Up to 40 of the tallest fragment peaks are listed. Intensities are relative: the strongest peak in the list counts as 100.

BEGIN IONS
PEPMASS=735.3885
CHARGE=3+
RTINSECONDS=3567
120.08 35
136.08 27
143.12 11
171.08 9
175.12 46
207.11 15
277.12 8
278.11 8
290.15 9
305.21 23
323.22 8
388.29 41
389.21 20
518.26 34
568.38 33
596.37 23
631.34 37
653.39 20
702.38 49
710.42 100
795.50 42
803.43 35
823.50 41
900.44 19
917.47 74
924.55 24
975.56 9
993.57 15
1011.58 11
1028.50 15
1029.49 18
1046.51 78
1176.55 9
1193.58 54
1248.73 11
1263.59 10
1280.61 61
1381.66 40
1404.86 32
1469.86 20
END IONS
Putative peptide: K(+304.21)YGGITSFENTAIEVDR
Certainty: high, 95%
Lower-ranked matches: (+304.21)-KYGGITSFENTAIEVDR [very low, 5%]
Molecular formula: C91[13C]7H155N23[15N]2O32 | Error: -0.4 ppm | Intensity explained: 87% | Bonds covered: 15 of 16 | Protein's organism: Rattus norvegicus | Observed mass: 2203.144 Da | Order taken from the database: K1-Y2
Fragment ions (top candidate):
175.12 → y1
290.15 → y2
389.21 → y3
518.26 → y4
631.34 → y5
702.38 → y6
803.43 → y7
917.47 → y8
1046.51 → y9
1193.58 → y10
1280.61 → y11
1381.66 → y12
596.37 → b2
653.39 → b3
710.42 → b4
823.50 → b5
924.55 → b6
1011.58 → b7
900.44 → y8-NH3
1028.50 → y9-H2O
1029.49 → y9-NH3
1176.55 → y10-NH3
1263.59 → y11-NH3
993.57 → b7-H2O
568.38 → a2
795.50 → a5
277.12 → internal-FE
278.11 → internal-YGG
120.08 → imm. F
136.08 → imm. Y
305.21 → whole tag

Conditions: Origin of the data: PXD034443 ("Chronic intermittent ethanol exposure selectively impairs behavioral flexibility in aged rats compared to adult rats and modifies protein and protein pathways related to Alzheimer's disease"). In terms of species, the sample is from Rattus norvegicus. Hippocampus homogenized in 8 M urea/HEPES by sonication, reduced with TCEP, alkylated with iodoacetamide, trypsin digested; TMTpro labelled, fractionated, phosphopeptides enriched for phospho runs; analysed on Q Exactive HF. Experimental condition: material: hippocampus; time: young adult (8 weeks old at start); tmt mix: ethanol gavage and water gavage rats; fraction: 19. Enzymatic digestion was performed using trypsin. Spectra from Q Exactive HF.